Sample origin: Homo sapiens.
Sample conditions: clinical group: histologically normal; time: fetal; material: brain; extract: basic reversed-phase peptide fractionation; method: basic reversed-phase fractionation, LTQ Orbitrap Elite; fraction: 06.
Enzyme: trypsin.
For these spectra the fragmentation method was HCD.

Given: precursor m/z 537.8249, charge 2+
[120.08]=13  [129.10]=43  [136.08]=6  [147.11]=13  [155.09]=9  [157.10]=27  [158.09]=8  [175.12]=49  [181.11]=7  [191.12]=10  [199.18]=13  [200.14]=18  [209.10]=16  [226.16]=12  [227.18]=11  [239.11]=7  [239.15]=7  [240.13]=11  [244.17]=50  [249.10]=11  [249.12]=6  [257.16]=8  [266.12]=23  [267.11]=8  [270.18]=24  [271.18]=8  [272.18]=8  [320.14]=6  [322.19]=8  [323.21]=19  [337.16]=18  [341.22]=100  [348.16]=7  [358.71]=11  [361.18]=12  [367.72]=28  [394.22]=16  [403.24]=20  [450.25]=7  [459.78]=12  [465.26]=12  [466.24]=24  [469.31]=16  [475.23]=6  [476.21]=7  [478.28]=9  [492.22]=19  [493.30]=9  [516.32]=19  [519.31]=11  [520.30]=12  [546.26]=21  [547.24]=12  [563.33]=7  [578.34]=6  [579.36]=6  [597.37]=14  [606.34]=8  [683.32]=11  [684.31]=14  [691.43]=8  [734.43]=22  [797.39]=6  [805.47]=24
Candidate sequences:
1) (+43.01)-LLAHQKPPK (0.99)
Modified residues: carbamylation on the N-terminus | Mass error: +0.6 ppm | Backbone bonds with an ion: 8 of 8 | Taxon: Homo sapiens | Precursor neutral mass: 1073.635 Da | Residues the ladder does not order: none
Peaks accounted for: a1 129.10; y1 147.11; b1 157.10; internal AH-CO 181.11; internal AH 209.10; y2-H2O 226.16; y2 244.17; internal QK 257.16; internal HQ 266.12; b2 270.18; internal LAH 322.19; b3-H2O 323.21; internal AHQ 337.16; b3 341.22; b6-H2O^2 358.71; b6^2 367.72; internal HQK 394.22; y7^2 403.24; internal LAHQ 450.25; y8^2 459.78; internal AHQK 465.26; y4 469.31; b4 478.28; a5 578.34; y5 597.37; b5 606.34; b6 734.43; y7 805.47